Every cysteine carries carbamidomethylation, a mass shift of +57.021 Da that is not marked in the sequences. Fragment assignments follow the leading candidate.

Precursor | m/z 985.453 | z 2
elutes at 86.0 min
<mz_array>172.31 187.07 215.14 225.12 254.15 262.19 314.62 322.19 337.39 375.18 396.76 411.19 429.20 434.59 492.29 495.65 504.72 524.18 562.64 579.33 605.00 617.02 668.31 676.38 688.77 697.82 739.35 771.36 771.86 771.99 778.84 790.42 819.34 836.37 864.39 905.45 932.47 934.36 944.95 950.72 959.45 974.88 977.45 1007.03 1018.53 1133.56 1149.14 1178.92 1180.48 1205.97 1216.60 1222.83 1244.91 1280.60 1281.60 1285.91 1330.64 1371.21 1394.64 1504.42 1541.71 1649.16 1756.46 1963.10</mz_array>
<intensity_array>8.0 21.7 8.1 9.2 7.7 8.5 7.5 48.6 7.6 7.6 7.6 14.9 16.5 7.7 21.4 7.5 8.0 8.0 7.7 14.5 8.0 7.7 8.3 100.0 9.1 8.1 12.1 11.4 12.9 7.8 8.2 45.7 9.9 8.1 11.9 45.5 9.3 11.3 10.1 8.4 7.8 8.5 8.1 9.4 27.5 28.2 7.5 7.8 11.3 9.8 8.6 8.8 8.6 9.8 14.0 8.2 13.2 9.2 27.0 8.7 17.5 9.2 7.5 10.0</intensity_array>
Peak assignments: 187.07 internal GE; 215.14 a2+; 225.12 b2-H2O+; 322.19 y2+; 411.19 b4-H2O+; 429.20 b4+; 492.29 y4+; 524.18 internal FNM(ox)D; 579.33 y5+; 676.38 y6+; 697.82 y12++; 739.35 y13-CH4SO++; 771.36 y13++; 771.86 y13++ isotope; 790.42 y7+; 819.34 b7-H2O+; 864.39 y15++; 905.45 y8+; 934.36 b8-H2O+; 1018.53 y9+; 1133.56 y10+; 1180.48 b10+; 1216.60 y11-CH4SO+; 1280.60 y11+; 1281.60 y11+ isotope; 1330.64 y12-CH4SO+; 1394.64 y12+; 1541.71 y13+
Suggested sequence: ELGEFNM(ox)DLDNPSGIFR
Reliability: 0.99
Other possibilities: -
PTMs: oxidation on M7; Monoisotopic mass: 1968.8887 Da; Matched intensity: 66%; Taxon: Dehalococcoides mccartyi; Order not shown by the fragments: E1-L2, G3-E4, G14-I15, F16-R17

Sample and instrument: This sample is of Dehalococcoides mccartyi CBDB1 origin. The study examines how the proteome and the lysine acetylome of the organohalide-respiring bacterium Dehalococcoides mccartyi strain CBDB1 change across growth phases when it grows on 1,2,3-trichlorobenzene. Triplicate cultures were harvested in exponential and stationary phase. A second experiment also covered the inoculum and a control culture without electron acceptor, alongside transcript quantification of reductive dehalogenase genes. Recorded for this sample: strain: CBDB1; material: cells; medium: carbonate-buffered synthetic medium with acetate, hydrogen and 1,2,3-trichlorobenzene. The protease used was trypsin.